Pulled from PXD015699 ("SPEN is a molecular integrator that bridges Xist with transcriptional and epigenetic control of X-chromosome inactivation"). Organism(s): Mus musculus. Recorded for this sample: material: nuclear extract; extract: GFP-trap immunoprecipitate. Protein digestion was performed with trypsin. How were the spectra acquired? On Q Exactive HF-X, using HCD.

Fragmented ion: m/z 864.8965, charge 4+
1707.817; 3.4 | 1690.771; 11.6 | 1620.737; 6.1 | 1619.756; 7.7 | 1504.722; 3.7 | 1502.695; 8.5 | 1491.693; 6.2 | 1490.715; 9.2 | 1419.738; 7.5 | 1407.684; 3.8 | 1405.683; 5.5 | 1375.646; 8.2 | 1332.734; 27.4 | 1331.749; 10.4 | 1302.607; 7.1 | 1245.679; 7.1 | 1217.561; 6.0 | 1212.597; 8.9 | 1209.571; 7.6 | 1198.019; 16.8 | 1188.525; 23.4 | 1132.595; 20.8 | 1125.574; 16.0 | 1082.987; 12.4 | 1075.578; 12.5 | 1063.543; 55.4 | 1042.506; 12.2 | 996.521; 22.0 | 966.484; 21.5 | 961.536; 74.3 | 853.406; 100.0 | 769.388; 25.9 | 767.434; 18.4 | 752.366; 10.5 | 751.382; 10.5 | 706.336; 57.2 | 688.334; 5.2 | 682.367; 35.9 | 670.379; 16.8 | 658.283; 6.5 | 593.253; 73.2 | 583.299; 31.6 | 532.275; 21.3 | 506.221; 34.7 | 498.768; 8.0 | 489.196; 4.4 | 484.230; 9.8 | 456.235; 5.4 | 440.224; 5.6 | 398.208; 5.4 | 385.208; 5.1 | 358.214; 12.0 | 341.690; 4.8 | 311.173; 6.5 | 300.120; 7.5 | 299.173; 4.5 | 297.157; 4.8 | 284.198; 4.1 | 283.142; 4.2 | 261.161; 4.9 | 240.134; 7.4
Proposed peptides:
- HAQFVVSQVESYDEAKDDDETPIFLSPCMR [99%]
Elemental formula: C150H226N38O52S2
Matched intensity: 66%
Bonds covered: 17 of 29
Source protein: DNA (cytosine-5)-methyltransferase 1 (Dnmt1, P13864)
Precursor neutral mass: 3455.557 Da
Order taken from the database: H1-F4, Q8-V9, K16-T21, P27-R30
Matched peaks: 261.16 is int IF, 283.14 is b5-H2O²⁺, 341.69 is b6²⁺, 358.21 is int PIF, 385.21 is b7²⁺, 440.22 is b8-H2O²⁺, 456.24 is a4, 484.23 is b4, 489.20 is y4-NH3, 498.77 is b9²⁺, 506.22 is y4, 532.28 is y9²⁺, 583.30 is b5, 593.25 is y5, 682.37 is b6, 688.33 is b12²⁺, 706.34 is y6, 751.38 is b7-H2O, 752.37 is b7-NH3, 769.39 is b7, 853.41 is y7, 966.48 is y8, 996.52 is b9, 1063.54 is y9, 1125.57 is b10, 1188.53 is b21-H2O²⁺, 1212.60 is b11, 1302.61 is b23²⁺, 1375.65 is b12, 1490.72 is b13, 1619.76 is b14, 1690.77 is b15